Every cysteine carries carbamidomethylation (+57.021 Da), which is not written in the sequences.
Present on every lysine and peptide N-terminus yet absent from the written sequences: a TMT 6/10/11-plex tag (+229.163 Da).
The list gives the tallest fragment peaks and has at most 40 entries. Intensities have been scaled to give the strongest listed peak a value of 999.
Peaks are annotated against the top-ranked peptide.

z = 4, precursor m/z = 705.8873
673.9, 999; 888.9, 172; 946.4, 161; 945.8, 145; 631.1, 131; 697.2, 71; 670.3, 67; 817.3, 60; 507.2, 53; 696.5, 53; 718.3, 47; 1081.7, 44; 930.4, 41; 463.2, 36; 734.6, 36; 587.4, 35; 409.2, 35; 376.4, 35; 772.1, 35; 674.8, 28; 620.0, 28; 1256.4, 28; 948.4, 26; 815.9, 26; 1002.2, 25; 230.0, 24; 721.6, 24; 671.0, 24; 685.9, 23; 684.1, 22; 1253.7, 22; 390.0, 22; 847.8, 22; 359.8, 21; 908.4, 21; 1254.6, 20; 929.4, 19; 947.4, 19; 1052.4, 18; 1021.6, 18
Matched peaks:
ion	m/z
b2	507.2
y12+++	631.1
y16+++	772.1
b5	817.3
y10++	847.8
y11-NH3++ or y11-H2O++	888.9
b6	930.4
y12++	946.4
Match: YNPNVLPVQCTGKRDEDK 99%
PTMs: only the fixed ones; Formula: C114[13C]12H205N30[15N]3O37S; Calculated monoisotopic mass: 2819.5208 Da; Share of listed intensity explained: 25%; Cleavages seen: 4 of 17; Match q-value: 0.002; Organism: Mus musculus; Observed mass: 2819.520 Da; Order taken from the database: Y1-N2, P3-V5, P7-V8, Q9-K18

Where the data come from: Organism of origin: Mus musculus. The sample: strain: C57BL/6J background; material: hippocampus; time: postnatal day 20; extract: total proteome (phospho-enrichment flow-through), high-pH reversed-phase fraction; tmt mix: 5 control and 5 Ndr1/2 double knockout hippocampi; fraction: high-pH fraction 4. The protein sample was treated with trypsin for digestion. Fragmentation was carried out by CID, with Orbitrap Eclipse as the instrument. Fragment tolerance: 0.5 m/z.